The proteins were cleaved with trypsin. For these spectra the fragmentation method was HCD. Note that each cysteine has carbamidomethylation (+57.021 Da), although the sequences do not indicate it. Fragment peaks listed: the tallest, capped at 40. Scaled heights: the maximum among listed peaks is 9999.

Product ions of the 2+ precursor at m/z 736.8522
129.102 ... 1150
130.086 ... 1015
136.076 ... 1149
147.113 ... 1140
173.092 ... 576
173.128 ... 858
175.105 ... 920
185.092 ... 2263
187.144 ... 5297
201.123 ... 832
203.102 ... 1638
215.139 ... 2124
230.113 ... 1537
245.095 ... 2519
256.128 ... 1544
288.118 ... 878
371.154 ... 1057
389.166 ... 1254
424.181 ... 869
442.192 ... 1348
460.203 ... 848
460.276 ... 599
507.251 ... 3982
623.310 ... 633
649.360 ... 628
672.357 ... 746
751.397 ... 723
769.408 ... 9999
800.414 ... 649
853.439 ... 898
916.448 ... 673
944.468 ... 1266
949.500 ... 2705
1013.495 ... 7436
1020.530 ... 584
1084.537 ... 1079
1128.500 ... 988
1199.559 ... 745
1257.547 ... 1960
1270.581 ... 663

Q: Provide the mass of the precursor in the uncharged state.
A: The expression (m/z − 1.00728) × 2 evaluates to 1471.690 Da.

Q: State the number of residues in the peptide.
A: 14 amino acid residues.

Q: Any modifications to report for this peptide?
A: Yes, specifically oxidation on M7.

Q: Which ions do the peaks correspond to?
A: 129.10 is y(1)-H2O, 130.09 is y(1)-NH3, 147.11 is y(1), 173.09 is internal TA, 175.11 is a(2), 185.09 is b(2)-H2O, 203.10 is b(2), 245.10 is internal PM(ox), 256.13 is b(3)-H2O, 288.12 is internal TAD, 371.15 is b(4)-H2O, 389.17 is b(4), 442.19 is b(5)-H2O, 460.20 is b(5), 460.28 is y(4), 507.25 is y(9)++, 672.36 is y(6), 751.40 is y(7)-H2O, 769.41 is y(7), 916.45 is y(8), 949.50 is y(9)-CH4SO, 1013.50 is y(9), 1020.53 is y(10)-CH4SO, 1084.54 is y(10), 1199.56 is y(11)

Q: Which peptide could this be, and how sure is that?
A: TTADAPM(ox)PPDEALK
Confidence: secure, 99%
Next best: none in contention

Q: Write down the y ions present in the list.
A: y1, y4, y6, y7, y8, y9, y10 and y11.

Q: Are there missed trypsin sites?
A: No site was missed.

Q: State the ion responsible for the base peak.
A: The peak at m/z 769.408 comes from y(7), that is, the last 7 residues (PPDEALK), charge 1+.

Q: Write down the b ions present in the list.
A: b2, b4 and b5.